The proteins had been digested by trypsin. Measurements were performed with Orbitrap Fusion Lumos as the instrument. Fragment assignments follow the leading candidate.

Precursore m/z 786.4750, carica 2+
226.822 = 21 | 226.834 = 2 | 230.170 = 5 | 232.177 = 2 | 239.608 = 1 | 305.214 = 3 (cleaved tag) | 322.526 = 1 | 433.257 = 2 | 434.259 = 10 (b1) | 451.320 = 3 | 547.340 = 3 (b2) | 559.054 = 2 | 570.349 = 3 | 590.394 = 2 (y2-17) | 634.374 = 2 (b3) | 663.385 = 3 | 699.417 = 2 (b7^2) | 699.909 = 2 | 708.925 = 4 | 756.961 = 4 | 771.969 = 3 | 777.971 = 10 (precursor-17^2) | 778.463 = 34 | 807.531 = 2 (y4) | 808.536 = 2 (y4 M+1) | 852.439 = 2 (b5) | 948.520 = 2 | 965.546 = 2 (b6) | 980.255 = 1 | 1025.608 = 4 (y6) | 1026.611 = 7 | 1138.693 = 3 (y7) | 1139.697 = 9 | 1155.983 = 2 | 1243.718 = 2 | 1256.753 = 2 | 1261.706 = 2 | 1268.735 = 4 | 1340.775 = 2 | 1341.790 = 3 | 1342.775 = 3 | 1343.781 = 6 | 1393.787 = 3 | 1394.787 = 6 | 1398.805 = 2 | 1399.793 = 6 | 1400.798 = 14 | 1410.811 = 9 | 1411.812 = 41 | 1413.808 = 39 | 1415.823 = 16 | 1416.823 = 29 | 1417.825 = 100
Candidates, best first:
#1 [TMTpro]-EISMSIK[TMTpro]R - 90%
Modifications: a TMTpro tag on the N-terminus and a TMTpro tag on K7
Calculated mass: 1570.9362 Da
Observed mass: 1570.935 Da